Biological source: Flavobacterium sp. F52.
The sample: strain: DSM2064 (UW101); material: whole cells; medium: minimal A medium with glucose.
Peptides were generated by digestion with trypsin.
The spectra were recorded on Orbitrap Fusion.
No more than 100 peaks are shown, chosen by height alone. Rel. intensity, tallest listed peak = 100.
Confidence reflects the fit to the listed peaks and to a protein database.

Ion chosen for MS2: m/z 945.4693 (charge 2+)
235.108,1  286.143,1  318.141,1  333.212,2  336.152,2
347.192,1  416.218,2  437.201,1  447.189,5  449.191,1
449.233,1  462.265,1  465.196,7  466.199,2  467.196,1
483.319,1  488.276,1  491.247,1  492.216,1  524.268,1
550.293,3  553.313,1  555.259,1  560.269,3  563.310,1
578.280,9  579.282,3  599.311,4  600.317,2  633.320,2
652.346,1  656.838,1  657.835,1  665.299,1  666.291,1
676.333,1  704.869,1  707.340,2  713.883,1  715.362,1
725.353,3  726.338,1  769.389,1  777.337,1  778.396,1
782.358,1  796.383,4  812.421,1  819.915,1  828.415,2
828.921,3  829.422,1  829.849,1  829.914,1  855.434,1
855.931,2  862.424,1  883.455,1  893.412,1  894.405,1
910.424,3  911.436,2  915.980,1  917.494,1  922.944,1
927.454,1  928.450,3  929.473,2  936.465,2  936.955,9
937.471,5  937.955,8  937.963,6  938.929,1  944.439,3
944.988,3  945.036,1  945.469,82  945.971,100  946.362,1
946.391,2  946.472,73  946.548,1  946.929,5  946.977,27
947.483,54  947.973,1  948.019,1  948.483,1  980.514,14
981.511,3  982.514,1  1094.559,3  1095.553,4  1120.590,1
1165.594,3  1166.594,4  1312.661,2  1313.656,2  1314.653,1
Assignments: 333.21 (y3 +VSK) | 599.31 (y5 +HE) | 812.42 (y7 +NV) | 883.46 (y8 +A) | 980.51 (y9 +P) | 1094.56 (y10 +N) | 1165.59 (y11 +A) | 1312.66 (y12 +F) | 656.84 (y12^2) | 828.42 (y15^2 +TEI) | 235.11 (b2 +YA) | 336.15 (b3 +T) | 465.20 (b4 +E) | 578.28 (b5 +I) | 725.35 (b6 +F) | 796.38 (b7 +A) | 910.42 (b8 +N) | 704.87 (y13-NH3^2) | 769.39 (y14-NH3^2) | 819.92 (y15-NH3^2) | 855.43 (y16-NH3^2) | 318.14 (b3-H2O) | 447.19 (b4-H2O) | 560.27 (b5-H2O) | 707.34 (b6-H2O) | 893.41 (b8-NH3) | 437.20 (a4) | 936.47 (precursor-H2O^2) | 936.96 (precursor-NH3^2) | 945.47 (precursor^2) | 491.25 (TEIF internal) | 466.20 (b4 iso1) | 579.28 (b5 iso1) | 600.32 (y5 iso1) | 828.92 (y15^2 iso1) | 829.42 (y15^2 iso2) | 855.93 (y16-NH3^2 iso1) | 945.97 (precursor^2 iso1) | 946.47 (precursor^2 iso2) | 946.98 (precursor^2 iso3) | 981.51 (y9 iso1) | 982.51 (y9 iso2) | 1095.55 (y10 iso1) | 1166.59 (y11 iso1) | 1313.66 (y12 iso1) | 1314.65 (y12 iso2)
Peptide call: YATEIFANPANVHEVSK (99%)
Formula: C85H128N22O27
Precursor mass error: -4.2 ppm
Cleavages seen: 11 of 16
Observed mass: 1888.924 Da
Order not shown by the fragments: Y1-A2, N11-V12, H13-E14, V15-K17